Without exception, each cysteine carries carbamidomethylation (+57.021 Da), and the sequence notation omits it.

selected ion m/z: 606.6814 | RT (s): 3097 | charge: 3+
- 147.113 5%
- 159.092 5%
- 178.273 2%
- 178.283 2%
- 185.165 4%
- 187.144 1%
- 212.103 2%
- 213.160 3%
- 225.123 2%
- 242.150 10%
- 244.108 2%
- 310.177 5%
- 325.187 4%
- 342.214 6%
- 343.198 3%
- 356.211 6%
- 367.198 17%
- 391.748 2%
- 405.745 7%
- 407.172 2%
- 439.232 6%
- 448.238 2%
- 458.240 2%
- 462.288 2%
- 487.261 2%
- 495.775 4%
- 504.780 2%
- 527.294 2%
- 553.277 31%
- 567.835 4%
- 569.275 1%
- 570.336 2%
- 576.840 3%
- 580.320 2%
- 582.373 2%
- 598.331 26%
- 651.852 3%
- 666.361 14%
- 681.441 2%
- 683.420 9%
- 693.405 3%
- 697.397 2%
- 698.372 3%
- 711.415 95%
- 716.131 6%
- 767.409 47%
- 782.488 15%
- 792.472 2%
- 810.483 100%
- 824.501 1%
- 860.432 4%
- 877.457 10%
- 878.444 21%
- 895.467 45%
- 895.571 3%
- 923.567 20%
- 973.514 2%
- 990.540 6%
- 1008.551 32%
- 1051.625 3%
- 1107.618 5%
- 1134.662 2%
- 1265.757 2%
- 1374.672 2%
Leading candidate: EVRAAALVLQTIWGYK (0.99)
Monoisotopic mass: 1817.0200 Da | Bonds covered: 11 of 15 | Measured neutral mass: 1817.022 Da
Fragment annotation:
147.113 y1
159.092 W immonium
185.165 internal LV-CO
213.160 internal LV
242.150 internal LQ
244.108 internal WG
310.177 y2
325.187 internal LQT-H2O
343.198 internal LQT
356.211 b7^2+
367.198 y3
405.745 b8^2+
407.172 internal WGY
439.232 b4-NH3
448.238 y7^2+
458.240 internal TIWG
462.288 b9^2+
495.775 y8-H2O^2+
504.780 y8^2+
527.294 b5
553.277 y4
567.835 b11-H2O^2+
570.336 a6
576.840 b11^2+
580.320 b6-H2O
598.331 b6
666.361 y5
683.420 a7
693.405 b7-H2O
711.415 b7
767.409 y6
782.488 a8
792.472 b8-H2O
810.483 b8
877.457 y7-H2O
878.444 y7-NH3
895.467 y7
895.571 a9
923.567 b9
990.540 y8-H2O
1008.551 y8
1051.625 b10
1107.618 y9
1134.662 b11-H2O
1265.757 b12

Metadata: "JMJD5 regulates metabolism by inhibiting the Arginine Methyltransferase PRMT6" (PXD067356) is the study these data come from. Organisms in this study: Homo sapiens and Mus musculus. Experimental condition: genotype: JMJD5 catalytically dead mutant. Digested with trypsin. Acquired on Orbitrap Fusion Lumos with HCD.